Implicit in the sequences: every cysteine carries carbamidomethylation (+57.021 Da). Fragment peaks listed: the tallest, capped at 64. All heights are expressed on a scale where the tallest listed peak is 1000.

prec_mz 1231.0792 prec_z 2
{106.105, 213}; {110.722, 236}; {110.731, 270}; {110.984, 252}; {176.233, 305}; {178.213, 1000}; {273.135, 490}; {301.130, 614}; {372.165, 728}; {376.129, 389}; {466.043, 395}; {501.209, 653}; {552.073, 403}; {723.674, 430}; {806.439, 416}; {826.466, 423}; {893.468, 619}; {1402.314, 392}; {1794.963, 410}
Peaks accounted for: 806.439 = y7+ | 893.468 = y8+ +S | 301.130 = b2+ +NW | 372.165 = b3+ +A | 501.209 = b4+ +E | 273.135 = a2+
Peptide: NWAEVFGEGNM(ox)FAVSPVSTFQK (0.60)

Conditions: The protein sample was treated with trypsin for digestion. The data come from Orbitrap Fusion Lumos.